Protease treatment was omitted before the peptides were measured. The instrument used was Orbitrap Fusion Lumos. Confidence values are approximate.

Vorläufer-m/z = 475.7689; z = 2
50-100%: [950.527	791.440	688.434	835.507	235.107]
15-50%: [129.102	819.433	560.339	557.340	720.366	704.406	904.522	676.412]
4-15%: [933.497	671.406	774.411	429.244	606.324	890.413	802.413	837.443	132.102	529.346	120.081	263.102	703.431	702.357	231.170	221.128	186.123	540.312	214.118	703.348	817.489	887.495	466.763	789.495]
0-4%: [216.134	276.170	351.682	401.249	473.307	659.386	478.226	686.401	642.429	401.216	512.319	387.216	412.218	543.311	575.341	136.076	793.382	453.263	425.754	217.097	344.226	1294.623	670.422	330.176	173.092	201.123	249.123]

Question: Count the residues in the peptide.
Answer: Length: 8 residues.

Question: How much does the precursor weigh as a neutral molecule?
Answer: 949.523 Da, found by subtracting 1.00728 from the m/z and multiplying the difference by 2.

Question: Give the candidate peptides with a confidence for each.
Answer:
- DFKSKNVL	secure

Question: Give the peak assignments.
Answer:
| m/z | ion |
|---|---|
| 132.102 | y1 |
| 231.170 | y2 |
| 473.307 | y4 |
| 560.339 | y5 |
| 688.434 | y6 |
| 835.507 | y7 |
| 263.102 | b2 |
| 478.226 | b4 |
| 606.324 | b5 |
| 720.366 | b6 |
| 819.433 | b7 |
| 543.311 | y5-NH3 |
| 670.422 | y6-H2O |
| 671.406 | y6-NH3 |
| 817.489 | y7-H2O |
| 702.357 | b6-H2O |
| 351.682 | b6-H2O^2 |
| 802.413 | b7-NH3 |
| 401.216 | b7-H2O^2 |
| 235.107 | a2 |
| 791.440 | a7 |
| 466.763 | parent-H2O^2 |
| 950.527 | parent |
| 186.123 | int(NV-CO) |
| 214.118 | int(NV) |
| 216.134 | int(KS) |
| 276.170 | int(FK) |
| 330.176 | int(SKN) |
| 344.226 | int(KSK) |
| 429.244 | int(SKNV) |
| 120.081 | imm. F |

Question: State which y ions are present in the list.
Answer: y1, y2, y4, y5, y6 and y7.

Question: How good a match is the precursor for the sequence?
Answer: Referenced to the computed m/z of 475.7689, the error is 0.0 ppm.

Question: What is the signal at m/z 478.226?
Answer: m/z 478.226: b4, the first 4 residues (DFKS), charge 1+.

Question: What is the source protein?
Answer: Activin receptor type-2B (ACVR2B, Q13705), residues 321 to 328.